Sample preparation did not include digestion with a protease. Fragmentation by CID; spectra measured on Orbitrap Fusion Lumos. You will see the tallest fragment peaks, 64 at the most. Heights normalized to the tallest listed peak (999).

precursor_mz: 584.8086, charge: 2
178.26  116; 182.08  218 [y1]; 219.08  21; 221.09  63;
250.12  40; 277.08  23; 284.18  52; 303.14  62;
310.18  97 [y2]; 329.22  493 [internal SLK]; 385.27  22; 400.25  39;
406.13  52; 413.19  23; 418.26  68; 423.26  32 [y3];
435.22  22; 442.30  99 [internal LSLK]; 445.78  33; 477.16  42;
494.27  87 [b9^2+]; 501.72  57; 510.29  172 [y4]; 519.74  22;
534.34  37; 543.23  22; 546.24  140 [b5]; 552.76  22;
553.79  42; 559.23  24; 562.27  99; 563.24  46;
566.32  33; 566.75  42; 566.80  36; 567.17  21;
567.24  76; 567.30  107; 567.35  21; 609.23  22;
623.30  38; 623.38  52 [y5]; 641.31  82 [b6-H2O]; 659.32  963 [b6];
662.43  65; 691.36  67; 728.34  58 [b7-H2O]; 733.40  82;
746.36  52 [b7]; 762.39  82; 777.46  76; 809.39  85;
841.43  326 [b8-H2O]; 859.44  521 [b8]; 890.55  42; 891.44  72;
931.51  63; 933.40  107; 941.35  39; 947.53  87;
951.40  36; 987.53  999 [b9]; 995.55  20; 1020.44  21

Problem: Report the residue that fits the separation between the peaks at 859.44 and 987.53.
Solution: Spacing 128.09 -> lysine (K), residue mass 128.09.

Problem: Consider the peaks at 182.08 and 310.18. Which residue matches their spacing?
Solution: The match is lysine (K): gap 128.10, residue mass 128.09.

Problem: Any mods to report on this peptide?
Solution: No modification to report.

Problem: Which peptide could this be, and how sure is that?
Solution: SSEELLSLKY
Certainty: 0.99
Other possibilities: none found
Likely also present: M(+15.99)EEALFQHF, 2+, precursor 584.26. Ions: b2 277.08, y2 303.14, b3 406.13, b4 477.16, y5 691.36, y6 762.39, y7 891.44